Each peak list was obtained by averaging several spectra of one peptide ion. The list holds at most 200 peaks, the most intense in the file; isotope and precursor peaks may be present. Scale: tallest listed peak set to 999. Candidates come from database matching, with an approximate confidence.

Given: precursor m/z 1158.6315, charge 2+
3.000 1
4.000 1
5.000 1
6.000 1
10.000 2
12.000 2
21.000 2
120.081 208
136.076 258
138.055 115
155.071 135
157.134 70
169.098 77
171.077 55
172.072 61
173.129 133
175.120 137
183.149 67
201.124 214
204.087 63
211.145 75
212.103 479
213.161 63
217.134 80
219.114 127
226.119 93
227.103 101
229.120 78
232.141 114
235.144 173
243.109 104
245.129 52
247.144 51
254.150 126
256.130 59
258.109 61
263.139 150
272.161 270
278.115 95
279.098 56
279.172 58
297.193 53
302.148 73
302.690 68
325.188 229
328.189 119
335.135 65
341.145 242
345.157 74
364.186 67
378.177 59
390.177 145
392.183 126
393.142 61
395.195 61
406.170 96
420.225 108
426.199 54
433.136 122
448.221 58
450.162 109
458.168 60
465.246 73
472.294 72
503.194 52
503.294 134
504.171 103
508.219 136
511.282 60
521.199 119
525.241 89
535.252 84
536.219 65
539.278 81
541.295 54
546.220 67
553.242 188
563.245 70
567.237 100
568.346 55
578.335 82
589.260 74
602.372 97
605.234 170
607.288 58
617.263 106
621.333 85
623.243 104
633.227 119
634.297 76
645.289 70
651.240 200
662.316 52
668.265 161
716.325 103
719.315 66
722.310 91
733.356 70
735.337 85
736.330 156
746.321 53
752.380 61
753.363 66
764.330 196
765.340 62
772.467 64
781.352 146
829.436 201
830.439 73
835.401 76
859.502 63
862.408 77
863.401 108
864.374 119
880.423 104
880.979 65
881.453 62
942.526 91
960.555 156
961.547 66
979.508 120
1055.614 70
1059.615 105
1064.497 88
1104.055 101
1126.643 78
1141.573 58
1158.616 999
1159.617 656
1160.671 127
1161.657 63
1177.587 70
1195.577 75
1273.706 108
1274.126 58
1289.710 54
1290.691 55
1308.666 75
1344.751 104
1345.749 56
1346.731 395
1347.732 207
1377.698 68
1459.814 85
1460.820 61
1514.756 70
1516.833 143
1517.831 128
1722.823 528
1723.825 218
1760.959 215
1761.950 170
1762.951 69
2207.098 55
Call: TVAIGNPFGLGETVTSGIVSALGR (confidence 0.99)
Modifications: none | Chemical formula: C102H170N28O33 | Monoisotopic mass: 2315.2485 Da | Intensity explained: 22% | Bond coverage: 15 of 23 | Source protein: Periplasmic serine endoprotease DegP (degP, P0C0V0) | Location: 190-213 | Species: Escherichia coli
Assignments:
120.081  imm(F)
173.129  a2
175.120  y1
201.124  b2
232.141  y2
254.150  b3-H2O
272.161  b3
302.148  int. PFG
503.294  y5
539.278  b6-NH3
772.467  y8
859.502  y9
880.979  y18++
960.555  y10
961.547  y10 isotope
1059.615  y11
1160.671  y12
1161.657  y12 isotope
1289.710  y13
1346.731  y14
1347.732  y14 isotope
1459.814  y15
1460.820  y15 isotope
1516.833  y16
1517.831  y16 isotope
1760.959  y18
1761.950  y18 isotope
1762.951  y18 2nd isotope

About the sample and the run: The sample originates from Escherichia coli. The experiment used HCD for fragmentation.